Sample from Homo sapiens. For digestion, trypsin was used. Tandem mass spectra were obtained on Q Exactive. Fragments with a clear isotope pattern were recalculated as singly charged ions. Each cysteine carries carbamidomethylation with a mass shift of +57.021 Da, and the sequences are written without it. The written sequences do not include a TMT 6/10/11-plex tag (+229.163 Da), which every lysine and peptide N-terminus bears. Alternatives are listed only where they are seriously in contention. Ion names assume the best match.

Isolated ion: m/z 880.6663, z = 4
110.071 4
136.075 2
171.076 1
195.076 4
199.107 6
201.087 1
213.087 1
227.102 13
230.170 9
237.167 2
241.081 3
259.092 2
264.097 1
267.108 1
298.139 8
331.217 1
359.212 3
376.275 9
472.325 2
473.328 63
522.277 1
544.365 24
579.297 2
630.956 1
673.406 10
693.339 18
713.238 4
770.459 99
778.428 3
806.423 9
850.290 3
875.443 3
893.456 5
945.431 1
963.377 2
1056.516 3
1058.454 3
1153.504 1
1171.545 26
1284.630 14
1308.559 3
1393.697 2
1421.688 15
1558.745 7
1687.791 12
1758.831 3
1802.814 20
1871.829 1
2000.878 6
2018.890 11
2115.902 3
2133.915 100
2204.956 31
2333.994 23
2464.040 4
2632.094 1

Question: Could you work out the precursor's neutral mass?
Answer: 3518.636 Da. Working: subtract the proton mass 1.00728 from the m/z, then multiply by 4.

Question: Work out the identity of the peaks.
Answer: 376.28 = y(1); 473.33 = y(2); 237.17 = y(2)^2; 544.37 = y(3); 673.41 = y(4); 770.46 = y(5); 359.21 = b(1); 522.28 = b(2); 579.30 = b(3); 693.34 = b(4); 806.42 = b(5); 893.46 = b(6); 1056.52 = b(7); 1171.55 = b(8); 1284.63 = b(9); 1421.69 = b(10); 1558.75 = b(11); 1687.79 = b(12); 1802.81 = b(13); 945.43 = b(14)^2; 2018.89 = b(15); 2133.92 = b(16); 2204.96 = b(17); 2333.99 = b(18); 875.44 = b(6)-18; 1871.83 = b(14)-18; 2000.88 = b(15)-18; 2115.90 = b(16)-18; 1058.45 = b(16)-18^2; 331.22 = a(1); 778.43 = a(5); 1393.70 = a(10); 199.11 = internal PE-28; 201.09 = internal AE; 227.10 = internal PE; 241.08 = internal EE-18; 259.09 = internal EE; 267.11 = internal HE; 298.14 = internal PEA; 110.07 = imm. H; 136.08 = imm. Y; 230.17 = tag ion

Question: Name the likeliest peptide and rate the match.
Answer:
  EYGNISYDLHHEDSEDAEETSVPEAPK (0.99)